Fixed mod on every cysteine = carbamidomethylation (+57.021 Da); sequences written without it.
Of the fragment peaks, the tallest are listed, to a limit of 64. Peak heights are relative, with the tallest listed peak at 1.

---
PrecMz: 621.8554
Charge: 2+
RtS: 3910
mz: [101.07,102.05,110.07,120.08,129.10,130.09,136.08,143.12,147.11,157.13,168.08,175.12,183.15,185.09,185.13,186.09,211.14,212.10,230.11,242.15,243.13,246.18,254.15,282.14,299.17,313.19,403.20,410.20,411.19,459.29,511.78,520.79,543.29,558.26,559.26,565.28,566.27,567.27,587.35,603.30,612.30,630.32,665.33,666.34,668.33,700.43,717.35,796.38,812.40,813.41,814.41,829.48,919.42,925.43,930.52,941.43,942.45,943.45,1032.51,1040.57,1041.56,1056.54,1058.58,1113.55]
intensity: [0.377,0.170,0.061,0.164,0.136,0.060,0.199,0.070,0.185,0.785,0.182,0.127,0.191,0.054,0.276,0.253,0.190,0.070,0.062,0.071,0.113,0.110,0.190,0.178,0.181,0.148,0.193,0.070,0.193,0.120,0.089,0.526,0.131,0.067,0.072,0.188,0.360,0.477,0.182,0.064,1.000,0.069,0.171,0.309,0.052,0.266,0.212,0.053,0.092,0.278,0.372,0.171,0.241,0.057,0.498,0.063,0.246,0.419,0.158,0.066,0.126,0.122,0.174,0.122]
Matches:
- AIQTEIQNVVK (confidence 0.99)
Modifications: none; Chemical formula: C54H95N15O18; Calculated monoisotopic mass: 1241.6980 Da; Error: -1.4 ppm; Share of listed intensity explained: 35%; Bond coverage: 8 of 10; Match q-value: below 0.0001
Identified fragments:
m/z 101.07: imm Q
m/z 102.05: imm E
m/z 129.10: y1-H2O
m/z 130.09: y1-NH3
m/z 147.11: y1
m/z 157.13: a2
m/z 185.13: b2
m/z 246.18: y2
m/z 313.19: b3
m/z 459.29: y4
m/z 520.79: y9-H2O(2+)
m/z 587.35: y5
m/z 700.43: y6
m/z 829.48: y7
m/z 930.52: y8
m/z 1040.57: y9-H2O
m/z 1041.56: y9-NH3
m/z 1058.58: y9
Likely co-fragmented peptide: QGIEFVYGNGR, charge 2, m/z 620.31; its peaks: y1 175.12, b2 186.09, b3 299.17, y4 403.20, y5 566.27, y6 665.33, y7 812.40

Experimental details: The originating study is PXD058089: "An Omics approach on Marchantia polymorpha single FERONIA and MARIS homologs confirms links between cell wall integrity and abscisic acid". The biological source of the sample is Marchantia polymorpha. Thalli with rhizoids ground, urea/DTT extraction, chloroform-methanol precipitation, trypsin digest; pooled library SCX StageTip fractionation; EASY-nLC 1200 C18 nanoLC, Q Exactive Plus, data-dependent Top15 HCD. The sample: run type: fraction series; material: thallus with rhizoids; pooled conditions: Tak-1, Tak-2, Mpfer-1, Mpmri-1; extract: strong cation exchange fractionation; fraction: SCX fraction 8. The digesting enzyme was trypsin. Instrument: Q Exactive Plus (fragmentation by HCD).